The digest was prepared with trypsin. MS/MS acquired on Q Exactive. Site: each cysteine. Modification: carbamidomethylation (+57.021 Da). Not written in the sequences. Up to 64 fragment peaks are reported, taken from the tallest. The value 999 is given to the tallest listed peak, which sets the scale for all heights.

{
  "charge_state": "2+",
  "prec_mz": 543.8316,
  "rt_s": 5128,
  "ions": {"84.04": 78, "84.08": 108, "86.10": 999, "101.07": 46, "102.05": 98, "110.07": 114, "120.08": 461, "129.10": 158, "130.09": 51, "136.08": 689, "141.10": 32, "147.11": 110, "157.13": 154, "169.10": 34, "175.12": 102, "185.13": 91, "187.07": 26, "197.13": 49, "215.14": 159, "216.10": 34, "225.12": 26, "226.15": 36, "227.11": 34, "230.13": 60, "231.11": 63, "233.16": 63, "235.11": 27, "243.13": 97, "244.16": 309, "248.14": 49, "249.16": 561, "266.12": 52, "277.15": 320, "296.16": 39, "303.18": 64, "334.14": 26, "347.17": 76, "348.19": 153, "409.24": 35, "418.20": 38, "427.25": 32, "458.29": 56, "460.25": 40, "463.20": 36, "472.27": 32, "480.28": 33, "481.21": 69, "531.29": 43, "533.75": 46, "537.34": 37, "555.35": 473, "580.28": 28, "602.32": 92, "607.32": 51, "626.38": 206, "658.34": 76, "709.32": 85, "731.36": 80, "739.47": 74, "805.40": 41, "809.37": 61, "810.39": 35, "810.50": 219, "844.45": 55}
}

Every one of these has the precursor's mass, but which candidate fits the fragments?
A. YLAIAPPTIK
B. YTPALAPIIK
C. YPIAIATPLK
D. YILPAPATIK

Option A.

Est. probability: 0.99
Fragment assignments: 84.08 is imm(K-NH3); 86.10 is imm(L/I); 129.10 is y1-H2O; 130.09 is y1-NH3; 136.08 is imm(Y); 141.10 is AP-CO internal; 147.11 is y1; 157.13 is LA-CO internal; 169.10 is AP internal; 185.13 is LA internal; 197.13 is TI-H2O internal; 215.14 is TI internal; 249.16 is a2; 277.15 is b2; 296.16 is PPT internal; 348.19 is b3; 409.24 is PPTI internal; 458.29 is y4; 537.34 is y5-H2O; 555.35 is y5; 626.38 is y6; 739.47 is y7; 810.50 is y8
Likely interfering peptide: HQNTVELFGEIDPK [z=3] - 244.16 is y2; 266.12 is b2; 472.27 is y4; 481.21 is b4; 580.28 is b5; 658.34 is y6; 709.32 is b6; 805.40 is y7